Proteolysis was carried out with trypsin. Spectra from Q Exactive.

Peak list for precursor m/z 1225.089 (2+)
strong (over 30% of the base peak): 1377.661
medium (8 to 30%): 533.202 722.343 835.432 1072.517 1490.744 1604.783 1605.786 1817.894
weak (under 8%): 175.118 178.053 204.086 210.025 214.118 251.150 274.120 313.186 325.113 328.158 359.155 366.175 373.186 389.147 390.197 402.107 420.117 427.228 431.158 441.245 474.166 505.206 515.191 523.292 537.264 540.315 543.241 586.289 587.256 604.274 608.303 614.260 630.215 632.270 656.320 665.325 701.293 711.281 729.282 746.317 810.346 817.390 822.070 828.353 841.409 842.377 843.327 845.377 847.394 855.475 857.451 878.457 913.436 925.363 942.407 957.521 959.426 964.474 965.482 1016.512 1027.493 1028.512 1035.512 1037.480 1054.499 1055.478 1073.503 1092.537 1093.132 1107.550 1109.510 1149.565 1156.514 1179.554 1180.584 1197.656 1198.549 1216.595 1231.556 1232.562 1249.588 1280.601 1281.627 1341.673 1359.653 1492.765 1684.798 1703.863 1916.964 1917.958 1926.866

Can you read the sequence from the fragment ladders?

With m/z 1225.089 and charge 2+, the precursor has a neutral mass of 2448.163 Da.

Reading the y ions from the C-terminus, with water plus a proton (19.018) as the start:
y? 390.197: +371.179 = a gap (residues unknown)
y? 537.264: +147.067 = F
y? 608.303: +71.039 = A
y? 665.325: +57.022 = G
y? 722.343: +57.018 = G
y? 835.432: +113.089 = L/I
y? 964.474: +129.042 = E
y? 1035.512: +71.038 = A
y? 1092.537: +57.025 = G
y? 1179.554: +87.017 = S
y? 1280.601: +101.047 = T
y? 1377.661: +97.060 = P
y? 1490.744: +113.083 = L/I
y? 1604.783: +114.039 = N
y? 1703.863: +99.080 = V
y? 1817.894: +114.031 = N
y? 1916.964: +99.070 = V
Interval from the last y ion to the full peptide (MH+): 532.21 = a gap (residues unknown)

Beginning at a proton (1.007), read the b ions from the N-terminus:
b? 420.117: +419.110 = a gap (residues unknown)
b? 533.202: +113.085 = L/I
b? 632.270: +99.068 = V
b? 746.317: +114.047 = N
b? 845.377: +99.060 = V
b? 959.426: +114.049 = N
b? 1072.517: +113.091 = L/I

Putting the steps together: <419.110>LVNVNLPTSGAELGGAF<371.179>. This is not a full sequence. L stands for leucine or isoleucine, which have the same mass.

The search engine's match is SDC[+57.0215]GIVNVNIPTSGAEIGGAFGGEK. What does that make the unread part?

SDC[+57.0215]G accounts for the 419.110 gap (calc. 419.111).
GGEK accounts for the 371.179 gap (calc. 371.180).
Calculated mass 2448.159 Da; observed 2448.163 Da.

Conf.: 0.99
Peak annotations:
ion	m/z
y15	1377.661
y8	722.343
y17 isotope	1605.786
y17	1604.783
y19	1817.894
b10	1072.517
y16	1490.744
b5	533.202
y9	835.432
b10-NH3	1055.478
b8-NH3	828.353
b8	845.377
b7-NH3	729.282
y13	1179.554
y5	537.264
y18	1703.863
b5-H2O	515.191
y20 isotope	1917.958
y12	1092.537
a5	505.206
y15-H2O	1359.653
y7	665.325
y4	390.197
b6	632.270
internal NVNI	441.245
b6-H2O	614.260
a6	604.274
b10-H2O	1054.499
b9-NH3	942.407
y20	1916.964
b7	746.317
internal VN	214.118
b9	959.426
y10 isotope	965.482
internal NVN	328.158
y10	964.474
y6	608.303
b4	420.117
internal VNV	313.186
y14	1280.601
internal PTSGAE	543.241
internal VNVN	427.228
y11	1035.512
a8	817.390
b4-H2O	402.107